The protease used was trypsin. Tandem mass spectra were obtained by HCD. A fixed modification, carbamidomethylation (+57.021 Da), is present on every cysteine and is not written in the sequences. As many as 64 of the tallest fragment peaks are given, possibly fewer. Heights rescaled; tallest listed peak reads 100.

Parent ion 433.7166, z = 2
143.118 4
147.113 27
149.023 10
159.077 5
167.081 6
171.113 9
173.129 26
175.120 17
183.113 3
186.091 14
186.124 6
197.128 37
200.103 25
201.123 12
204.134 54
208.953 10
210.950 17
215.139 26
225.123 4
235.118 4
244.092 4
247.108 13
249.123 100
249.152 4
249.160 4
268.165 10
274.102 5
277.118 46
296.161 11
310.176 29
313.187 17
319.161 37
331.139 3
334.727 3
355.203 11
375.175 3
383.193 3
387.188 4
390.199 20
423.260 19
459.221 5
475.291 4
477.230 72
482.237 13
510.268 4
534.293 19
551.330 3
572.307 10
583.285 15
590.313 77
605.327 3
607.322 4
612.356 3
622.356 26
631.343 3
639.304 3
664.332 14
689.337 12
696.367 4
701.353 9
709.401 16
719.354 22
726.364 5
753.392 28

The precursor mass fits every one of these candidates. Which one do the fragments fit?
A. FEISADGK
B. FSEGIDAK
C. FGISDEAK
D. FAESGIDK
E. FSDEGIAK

FEISADGK, listed as A. The matched b and y ions number 8 for A, 2 for B, 2 for C, 2 for D and 2 for E.

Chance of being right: 99%
Peak identities: a2+ 249.123; y6+ 590.313; b4+ 477.230; y2+ 204.134; b2+ 277.118; y3+ 319.161; y1+ 147.113; int IS-CO 173.129; y7+ 719.354; b3+ 390.199; int IS 201.123; y6-H2O+ 572.307; y2-H2O+ 186.124; int SA 159.077; int SAD 274.102; b4-H2O+ 459.221; int ISAD 387.188; int ADG 244.092; int IS-H2O 183.113